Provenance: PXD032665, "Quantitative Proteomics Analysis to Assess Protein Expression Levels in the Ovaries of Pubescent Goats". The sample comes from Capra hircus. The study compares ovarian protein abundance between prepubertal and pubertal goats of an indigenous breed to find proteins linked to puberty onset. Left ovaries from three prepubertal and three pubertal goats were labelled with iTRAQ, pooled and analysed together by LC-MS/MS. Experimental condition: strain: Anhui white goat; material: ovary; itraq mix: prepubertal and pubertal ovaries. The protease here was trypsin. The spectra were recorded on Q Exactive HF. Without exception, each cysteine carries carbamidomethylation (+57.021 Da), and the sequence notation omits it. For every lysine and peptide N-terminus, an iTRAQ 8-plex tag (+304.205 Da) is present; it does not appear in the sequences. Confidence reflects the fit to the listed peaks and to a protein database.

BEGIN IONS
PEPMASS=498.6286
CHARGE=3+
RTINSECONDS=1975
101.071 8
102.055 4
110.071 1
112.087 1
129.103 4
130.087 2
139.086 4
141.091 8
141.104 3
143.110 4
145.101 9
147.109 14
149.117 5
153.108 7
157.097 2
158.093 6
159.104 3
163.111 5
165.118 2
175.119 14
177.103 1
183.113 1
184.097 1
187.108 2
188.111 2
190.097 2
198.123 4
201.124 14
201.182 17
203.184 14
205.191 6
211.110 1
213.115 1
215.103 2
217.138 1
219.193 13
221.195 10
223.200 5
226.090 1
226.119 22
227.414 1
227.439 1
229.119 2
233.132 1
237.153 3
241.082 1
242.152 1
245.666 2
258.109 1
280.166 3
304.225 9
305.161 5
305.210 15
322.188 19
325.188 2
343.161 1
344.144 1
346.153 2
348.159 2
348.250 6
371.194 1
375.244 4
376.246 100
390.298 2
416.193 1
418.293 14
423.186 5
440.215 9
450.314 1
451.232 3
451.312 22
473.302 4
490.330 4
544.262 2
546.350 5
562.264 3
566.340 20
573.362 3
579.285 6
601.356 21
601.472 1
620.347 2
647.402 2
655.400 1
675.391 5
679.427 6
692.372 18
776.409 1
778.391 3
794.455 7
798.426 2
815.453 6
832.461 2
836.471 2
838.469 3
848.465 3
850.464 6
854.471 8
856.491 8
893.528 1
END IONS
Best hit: APQVDIDK (0.99)
Precursor error: -4.7 ppm; Intensity explained: 37%; Bonds covered: 7 of 7; Observed mass: 1492.864 Da; Order not shown by the fragments: none
Annotation: 101.071 is imm Q, 305.210 is intact tag, 325.188 is int(PQV), 343.161 is int(QVD), 344.144 is int(DID), 348.250 is a1, 376.246 is b1, 440.215 is int(PQVD), 451.312 is y1, 473.302 is b2, 566.340 is y2, 573.362 is a3, 601.356 is b3, 679.427 is y3, 794.455 is y4, 798.426 is b5-NH3, 815.453 is b5, 893.528 is y5